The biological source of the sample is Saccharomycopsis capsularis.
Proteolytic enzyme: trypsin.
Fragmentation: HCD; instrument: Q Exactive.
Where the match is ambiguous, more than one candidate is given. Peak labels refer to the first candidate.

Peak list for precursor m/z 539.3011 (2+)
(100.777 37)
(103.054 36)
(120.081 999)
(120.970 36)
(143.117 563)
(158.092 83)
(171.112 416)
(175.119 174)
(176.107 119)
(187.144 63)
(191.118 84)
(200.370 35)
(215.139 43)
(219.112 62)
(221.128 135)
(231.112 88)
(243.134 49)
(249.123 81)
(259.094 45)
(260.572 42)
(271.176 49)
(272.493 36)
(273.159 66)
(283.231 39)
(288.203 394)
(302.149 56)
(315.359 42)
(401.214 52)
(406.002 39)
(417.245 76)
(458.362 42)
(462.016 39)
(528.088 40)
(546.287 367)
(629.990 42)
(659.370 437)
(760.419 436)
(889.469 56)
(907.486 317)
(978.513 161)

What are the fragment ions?
175.119,y1
288.203,y2
417.245,y3
546.287,y4
659.370,y5
760.419,y6
907.486,y7
171.112,b2
158.092,y1-NH3
271.176,y2-NH3
889.469,y7-H2O
401.214,b4-H2O
143.117,a2
187.144,internal TI-CO
191.118,internal AF-CO
215.139,internal TI
219.112,internal AF
221.128,internal FT-CO
231.112,internal FT-H2O
243.134,internal IE
249.123,internal FT
259.094,internal EE
120.081,imm. F

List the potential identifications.
VAFTIEEIR
Estimated probability: 0.99

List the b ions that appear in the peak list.
b2.

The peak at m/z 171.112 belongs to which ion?
m/z: 171.112 | Ion: b2 | Description: the first 2 residues (VA), charge 1+